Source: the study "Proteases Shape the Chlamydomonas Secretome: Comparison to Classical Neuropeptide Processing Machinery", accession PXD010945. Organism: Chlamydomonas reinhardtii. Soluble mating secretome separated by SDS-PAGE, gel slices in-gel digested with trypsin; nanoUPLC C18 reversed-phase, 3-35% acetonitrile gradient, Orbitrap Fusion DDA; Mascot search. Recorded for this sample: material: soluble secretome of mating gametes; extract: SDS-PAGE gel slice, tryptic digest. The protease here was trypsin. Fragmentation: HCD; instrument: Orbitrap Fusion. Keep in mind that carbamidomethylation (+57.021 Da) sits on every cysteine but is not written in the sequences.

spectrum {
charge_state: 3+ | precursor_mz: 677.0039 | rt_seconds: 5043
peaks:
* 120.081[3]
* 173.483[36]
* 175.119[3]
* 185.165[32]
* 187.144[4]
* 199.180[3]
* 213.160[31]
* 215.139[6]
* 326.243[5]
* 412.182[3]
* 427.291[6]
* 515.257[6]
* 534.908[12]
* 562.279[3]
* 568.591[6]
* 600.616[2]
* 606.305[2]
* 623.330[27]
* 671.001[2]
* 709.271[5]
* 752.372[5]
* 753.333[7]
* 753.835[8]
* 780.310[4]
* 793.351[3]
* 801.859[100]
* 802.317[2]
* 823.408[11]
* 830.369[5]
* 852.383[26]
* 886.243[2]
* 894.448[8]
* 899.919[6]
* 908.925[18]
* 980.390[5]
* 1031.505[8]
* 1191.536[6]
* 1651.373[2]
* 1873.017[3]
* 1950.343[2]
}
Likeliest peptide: VLLTPGEQCHAAEPGFFR
Estimated confidence: 99%
PTMs: only the fixed ones; Monoisotopic mass: 2027.9887 Da; Error: +0.6 ppm; Intensity explained: 80%; Cleavages seen: 11 of 17; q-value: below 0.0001; Protein: Aminotransferase class I/classII large domain-containing protein (CHLRE_06g306400v5, A0A2K3DRG3); Species: Chlamydomonas reinhardtii
Assignments: 175.119 is y1 +R | 623.330 is y5 | 752.372 is y6 +E | 823.408 is y7 +A | 894.448 is y8 +A | 1031.505 is y9 +H | 1191.536 is y10 +C | 753.333 is y13++ +GEQ | 801.859 is y14++ +P | 852.383 is y15++ +T | 568.591 is y15+++ | 908.925 is y16++ +L | 213.160 is b2 +VL | 326.243 is b3 +L | 427.291 is b4 +T | 606.305 is y5-NH3 | 793.351 is y14-NH3++ | 899.919 is y16-H2O++ | 185.165 is a2 | 671.001 is p-H2O+++ | 187.144 is int LT-CO | 215.139 is int LT | 412.182 is int PGEQ | 709.271 is int PGEQCH | 120.081 is immonium F | 753.835 is y13++ iso1